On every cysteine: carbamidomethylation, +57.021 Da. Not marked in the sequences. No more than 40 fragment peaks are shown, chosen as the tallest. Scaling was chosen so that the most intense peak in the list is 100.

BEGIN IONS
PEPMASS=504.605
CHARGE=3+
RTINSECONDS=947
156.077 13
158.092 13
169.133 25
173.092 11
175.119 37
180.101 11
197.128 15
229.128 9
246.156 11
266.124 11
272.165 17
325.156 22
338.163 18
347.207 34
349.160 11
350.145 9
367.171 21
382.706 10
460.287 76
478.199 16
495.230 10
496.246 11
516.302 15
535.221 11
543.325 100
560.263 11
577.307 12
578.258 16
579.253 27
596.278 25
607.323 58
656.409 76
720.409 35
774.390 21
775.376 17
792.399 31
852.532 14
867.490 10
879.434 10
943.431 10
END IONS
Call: QTHQTPVIM[+15.9949]LTAR (0.99)
PTMs: oxidation on M9
Elemental formula: C64H110N20O20S
Calculated monoisotopic mass: 1510.7926 Da
Share of listed intensity explained: 80%
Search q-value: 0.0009
Source protein: Transcriptional regulatory protein CpxR (cpxR, P0AE89)
Position in protein: 68-80
Taxon: Escherichia coli
Precursor neutral mass: 1510.793 Da
Assignments:
175.12: y1
246.16: y2
347.21: y3
460.29: y4
607.32: y5
720.41: y6
367.17: b3
495.23: b4
596.28: b5
792.40: b7
158.09: y1-NH3
229.13: y2-NH3
543.33: y5-CH4SO
656.41: y6-CH4SO
852.53: y8-CH4SO
349.16: b3-H2O
350.15: b3-NH3
478.20: b4-NH3
579.25: b5-NH3
338.16: b6-H2O 2+
774.39: b7-H2O
775.38: b7-NH3
169.13: PV-CO internal
173.09: TA internal
197.13: PV internal
266.12: HQ internal

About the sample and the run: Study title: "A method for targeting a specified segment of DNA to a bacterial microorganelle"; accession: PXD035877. Species: Escherichia coli. Strep-Tactin XT affinity-purified microcompartments separated by SDS-PAGE; ~5 mm gel bands reduced, alkylated, trypsin digested; nano C18 LC with NanoMate electrospray, Bruker solariX XR FT-ICR, HCD MS/MS, Sequest HT search. The peptides result from digestion with trypsin. Fragmented using HCD.